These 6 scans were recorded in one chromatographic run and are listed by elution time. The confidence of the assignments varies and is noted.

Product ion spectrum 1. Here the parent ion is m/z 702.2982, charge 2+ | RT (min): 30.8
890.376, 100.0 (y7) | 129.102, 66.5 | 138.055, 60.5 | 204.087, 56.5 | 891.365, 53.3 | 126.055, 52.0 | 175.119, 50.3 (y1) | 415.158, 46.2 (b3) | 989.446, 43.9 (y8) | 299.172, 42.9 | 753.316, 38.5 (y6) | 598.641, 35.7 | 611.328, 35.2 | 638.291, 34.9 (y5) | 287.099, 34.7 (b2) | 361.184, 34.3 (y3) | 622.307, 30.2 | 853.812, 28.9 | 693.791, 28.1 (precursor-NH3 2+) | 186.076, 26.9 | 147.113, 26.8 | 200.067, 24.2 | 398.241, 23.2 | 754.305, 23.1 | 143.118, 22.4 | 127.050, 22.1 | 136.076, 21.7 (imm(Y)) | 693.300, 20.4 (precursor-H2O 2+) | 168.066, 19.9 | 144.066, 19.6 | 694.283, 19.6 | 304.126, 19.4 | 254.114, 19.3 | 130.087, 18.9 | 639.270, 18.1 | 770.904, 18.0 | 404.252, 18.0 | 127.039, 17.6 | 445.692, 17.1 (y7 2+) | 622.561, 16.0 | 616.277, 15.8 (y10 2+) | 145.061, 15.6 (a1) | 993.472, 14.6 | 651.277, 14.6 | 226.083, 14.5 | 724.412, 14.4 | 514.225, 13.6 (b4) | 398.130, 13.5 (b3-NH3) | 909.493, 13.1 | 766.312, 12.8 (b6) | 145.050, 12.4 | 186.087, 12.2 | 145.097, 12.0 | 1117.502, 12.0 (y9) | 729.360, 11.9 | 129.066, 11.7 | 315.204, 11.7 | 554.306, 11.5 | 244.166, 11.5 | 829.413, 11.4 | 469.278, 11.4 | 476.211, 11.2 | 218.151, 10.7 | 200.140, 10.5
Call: [+57.0215]-DNQVHDYNGER (fair) or D[+57.0215]NQVHDYNGER (speculative)
Too few site-determining ions to place the modification firmly.

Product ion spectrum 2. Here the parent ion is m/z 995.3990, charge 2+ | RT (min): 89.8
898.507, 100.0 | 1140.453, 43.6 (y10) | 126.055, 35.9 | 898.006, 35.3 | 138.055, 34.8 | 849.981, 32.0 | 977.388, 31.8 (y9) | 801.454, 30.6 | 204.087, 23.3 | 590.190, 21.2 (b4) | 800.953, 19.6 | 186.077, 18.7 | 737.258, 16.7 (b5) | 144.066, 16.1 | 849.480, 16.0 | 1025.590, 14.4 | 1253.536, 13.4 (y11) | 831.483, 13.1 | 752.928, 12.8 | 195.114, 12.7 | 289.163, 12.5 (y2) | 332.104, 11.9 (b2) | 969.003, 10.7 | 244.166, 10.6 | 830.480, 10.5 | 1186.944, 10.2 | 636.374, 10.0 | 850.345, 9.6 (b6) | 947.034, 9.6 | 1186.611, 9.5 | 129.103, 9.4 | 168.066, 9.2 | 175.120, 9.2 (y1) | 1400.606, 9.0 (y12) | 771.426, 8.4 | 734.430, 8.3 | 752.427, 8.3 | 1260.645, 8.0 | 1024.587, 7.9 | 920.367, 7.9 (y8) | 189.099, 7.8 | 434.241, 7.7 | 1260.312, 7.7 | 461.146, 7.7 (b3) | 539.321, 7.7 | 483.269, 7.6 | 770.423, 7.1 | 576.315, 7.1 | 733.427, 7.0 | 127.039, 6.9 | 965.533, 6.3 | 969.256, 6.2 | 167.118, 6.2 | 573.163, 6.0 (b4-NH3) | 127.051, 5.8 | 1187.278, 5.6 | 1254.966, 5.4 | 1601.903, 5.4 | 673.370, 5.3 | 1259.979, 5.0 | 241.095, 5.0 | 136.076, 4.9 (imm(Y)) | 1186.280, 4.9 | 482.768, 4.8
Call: [+57.0215]-NC[+57.0215]EEFIYGGC[+57.0215]QGNDNR (good)
Formula: C79H116N26O31S2
Calculated monoisotopic mass: 1988.7741 Da
Share of listed intensity explained: 23%
Bond coverage: 9 of 15

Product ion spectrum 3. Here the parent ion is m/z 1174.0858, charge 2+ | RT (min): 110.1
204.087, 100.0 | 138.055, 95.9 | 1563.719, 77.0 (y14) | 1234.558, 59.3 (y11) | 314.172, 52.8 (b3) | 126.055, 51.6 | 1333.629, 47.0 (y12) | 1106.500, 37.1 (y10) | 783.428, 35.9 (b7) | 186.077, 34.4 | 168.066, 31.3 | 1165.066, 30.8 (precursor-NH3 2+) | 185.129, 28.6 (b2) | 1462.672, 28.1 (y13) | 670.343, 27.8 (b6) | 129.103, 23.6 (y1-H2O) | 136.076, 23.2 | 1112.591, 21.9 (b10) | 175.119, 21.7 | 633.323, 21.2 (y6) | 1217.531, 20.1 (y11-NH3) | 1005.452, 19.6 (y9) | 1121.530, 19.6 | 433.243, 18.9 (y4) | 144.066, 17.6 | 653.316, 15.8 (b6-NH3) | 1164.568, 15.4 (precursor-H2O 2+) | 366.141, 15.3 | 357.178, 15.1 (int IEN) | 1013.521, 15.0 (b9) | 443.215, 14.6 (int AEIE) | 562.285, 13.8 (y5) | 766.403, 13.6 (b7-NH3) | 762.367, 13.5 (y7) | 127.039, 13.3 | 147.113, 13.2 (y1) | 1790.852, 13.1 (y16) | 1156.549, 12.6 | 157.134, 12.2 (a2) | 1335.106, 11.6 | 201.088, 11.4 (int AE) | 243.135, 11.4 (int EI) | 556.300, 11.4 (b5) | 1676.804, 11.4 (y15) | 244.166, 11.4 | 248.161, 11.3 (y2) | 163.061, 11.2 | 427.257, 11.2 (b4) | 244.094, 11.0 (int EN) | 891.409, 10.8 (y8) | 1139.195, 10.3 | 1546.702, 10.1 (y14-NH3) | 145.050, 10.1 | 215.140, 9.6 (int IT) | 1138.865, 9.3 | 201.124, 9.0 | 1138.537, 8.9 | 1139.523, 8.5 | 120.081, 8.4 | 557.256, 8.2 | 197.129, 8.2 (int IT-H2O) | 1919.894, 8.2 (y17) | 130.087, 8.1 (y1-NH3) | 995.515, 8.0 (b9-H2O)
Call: IAEIENITEVQTNEEAENATK isolated at M+1 (firm)
Formula: C97H160N26O41
Calculated monoisotopic mass: 2345.1234 Da
Share of listed intensity explained: 61%
Bond coverage: 18 of 20
Organism: Bombyx mori

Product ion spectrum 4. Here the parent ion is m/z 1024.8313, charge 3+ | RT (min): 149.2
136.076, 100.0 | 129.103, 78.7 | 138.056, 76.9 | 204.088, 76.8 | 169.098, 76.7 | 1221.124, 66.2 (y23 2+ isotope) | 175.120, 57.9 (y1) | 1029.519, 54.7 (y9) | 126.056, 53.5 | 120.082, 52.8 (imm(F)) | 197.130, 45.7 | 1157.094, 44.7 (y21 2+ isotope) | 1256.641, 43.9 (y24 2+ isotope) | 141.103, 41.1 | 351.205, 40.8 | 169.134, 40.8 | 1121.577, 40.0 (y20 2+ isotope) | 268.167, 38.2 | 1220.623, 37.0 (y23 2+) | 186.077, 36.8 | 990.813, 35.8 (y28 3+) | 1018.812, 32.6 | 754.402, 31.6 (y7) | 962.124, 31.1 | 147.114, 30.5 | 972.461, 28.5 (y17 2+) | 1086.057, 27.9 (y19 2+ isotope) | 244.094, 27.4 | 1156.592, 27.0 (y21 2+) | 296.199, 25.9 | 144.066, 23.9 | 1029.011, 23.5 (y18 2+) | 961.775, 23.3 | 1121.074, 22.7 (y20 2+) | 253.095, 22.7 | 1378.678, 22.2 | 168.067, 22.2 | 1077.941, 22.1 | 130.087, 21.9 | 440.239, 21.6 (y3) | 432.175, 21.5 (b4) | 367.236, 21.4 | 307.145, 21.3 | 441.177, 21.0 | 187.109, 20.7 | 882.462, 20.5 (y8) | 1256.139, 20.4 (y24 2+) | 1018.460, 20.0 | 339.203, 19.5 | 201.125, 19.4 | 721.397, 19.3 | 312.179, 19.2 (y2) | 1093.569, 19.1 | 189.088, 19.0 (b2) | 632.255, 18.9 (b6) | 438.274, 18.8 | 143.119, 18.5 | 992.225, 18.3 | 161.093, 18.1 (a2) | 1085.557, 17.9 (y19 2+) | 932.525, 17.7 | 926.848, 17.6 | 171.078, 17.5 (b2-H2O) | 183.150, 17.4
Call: TSQDEAGAAAILTVNLDDEQFQGSAVQHR isolated at M+1 (fair)

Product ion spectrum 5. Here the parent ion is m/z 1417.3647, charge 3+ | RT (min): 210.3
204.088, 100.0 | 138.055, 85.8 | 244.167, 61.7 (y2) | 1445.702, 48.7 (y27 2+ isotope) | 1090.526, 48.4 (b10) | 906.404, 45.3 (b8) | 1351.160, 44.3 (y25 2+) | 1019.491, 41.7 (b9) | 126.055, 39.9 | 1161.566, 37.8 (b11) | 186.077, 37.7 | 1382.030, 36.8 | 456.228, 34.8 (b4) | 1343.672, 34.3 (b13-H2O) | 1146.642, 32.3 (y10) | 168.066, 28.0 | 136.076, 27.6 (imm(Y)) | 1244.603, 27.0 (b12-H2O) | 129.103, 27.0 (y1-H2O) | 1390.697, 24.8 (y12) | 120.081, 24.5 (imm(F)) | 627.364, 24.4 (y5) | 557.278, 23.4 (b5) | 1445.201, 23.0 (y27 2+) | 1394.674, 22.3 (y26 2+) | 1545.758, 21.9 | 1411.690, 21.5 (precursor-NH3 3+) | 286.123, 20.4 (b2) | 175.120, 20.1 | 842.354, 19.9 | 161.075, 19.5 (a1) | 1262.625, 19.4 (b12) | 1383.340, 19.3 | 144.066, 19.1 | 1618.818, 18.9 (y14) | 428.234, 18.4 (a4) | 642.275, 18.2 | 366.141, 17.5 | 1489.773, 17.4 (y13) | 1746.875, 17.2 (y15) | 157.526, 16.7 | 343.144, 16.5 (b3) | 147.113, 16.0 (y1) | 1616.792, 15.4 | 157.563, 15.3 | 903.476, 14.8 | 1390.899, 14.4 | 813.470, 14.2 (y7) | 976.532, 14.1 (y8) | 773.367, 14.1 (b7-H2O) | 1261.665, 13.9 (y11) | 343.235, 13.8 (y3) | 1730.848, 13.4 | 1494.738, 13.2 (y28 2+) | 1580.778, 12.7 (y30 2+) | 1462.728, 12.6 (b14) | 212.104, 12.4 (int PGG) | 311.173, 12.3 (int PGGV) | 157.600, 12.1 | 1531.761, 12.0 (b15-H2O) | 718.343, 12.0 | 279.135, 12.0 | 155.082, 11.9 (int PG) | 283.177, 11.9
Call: [+57.0215]-MPGITSFDLAATVTSPGGVSEDAEIQEVEDGLYSVHFVPK (fair)

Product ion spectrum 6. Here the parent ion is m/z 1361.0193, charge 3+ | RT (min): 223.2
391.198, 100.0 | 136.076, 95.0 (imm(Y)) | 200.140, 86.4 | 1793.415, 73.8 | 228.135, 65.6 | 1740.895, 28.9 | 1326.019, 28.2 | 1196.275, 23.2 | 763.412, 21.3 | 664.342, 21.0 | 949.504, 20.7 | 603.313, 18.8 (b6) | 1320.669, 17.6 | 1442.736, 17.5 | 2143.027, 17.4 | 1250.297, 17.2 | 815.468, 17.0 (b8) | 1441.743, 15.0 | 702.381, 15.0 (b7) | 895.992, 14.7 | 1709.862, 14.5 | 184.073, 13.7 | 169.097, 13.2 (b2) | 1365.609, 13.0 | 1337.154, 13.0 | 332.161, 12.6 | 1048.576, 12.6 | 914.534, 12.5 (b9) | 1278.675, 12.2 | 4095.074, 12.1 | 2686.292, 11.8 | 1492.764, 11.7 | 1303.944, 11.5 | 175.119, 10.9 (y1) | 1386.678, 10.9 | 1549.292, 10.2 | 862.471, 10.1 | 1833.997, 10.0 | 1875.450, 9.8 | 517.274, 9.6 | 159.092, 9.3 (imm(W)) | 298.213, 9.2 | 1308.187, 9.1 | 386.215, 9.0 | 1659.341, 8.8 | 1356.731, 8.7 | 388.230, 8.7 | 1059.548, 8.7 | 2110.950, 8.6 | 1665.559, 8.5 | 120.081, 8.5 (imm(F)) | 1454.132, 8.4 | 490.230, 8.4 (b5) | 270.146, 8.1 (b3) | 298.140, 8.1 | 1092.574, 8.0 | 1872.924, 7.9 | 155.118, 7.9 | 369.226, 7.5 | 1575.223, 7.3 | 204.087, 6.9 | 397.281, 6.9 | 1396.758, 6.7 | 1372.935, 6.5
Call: PATGYLVLVWETLGMM[+15.9949]MGELYTEVSVVFENVRFQR (speculative) or PATGYLVLVWETLGM[+15.9949]MMGELYTEVSVVFENVRFQR (speculative) or PATGYLVLVWETLGMMM[+15.9949]GELYTEVSVVFENVRFQR (speculative)
Too few site-determining ions to place the modification firmly.
Organism: Bombyx mori

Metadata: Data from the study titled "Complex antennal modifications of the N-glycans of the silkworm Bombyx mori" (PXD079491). Species sampled: Bombyx mori. The study characterises the N-glycome and N-glycoproteome of the silkworm Bombyx mori larvae and pupae, including virus-susceptible and virus-resistant strains, and finds glucuronylated and phosphorylcholine-modified glycans. The deposited run is a HILIC-enriched tryptic glycopeptide sample used to identify which proteins carry these glycans. Sample details: extract: HILIC glycopeptide enrichment, trypsin in-solution digest. The protease used was trypsin. Peptides were fragmented with HCD and the spectra were recorded on Q Exactive HF.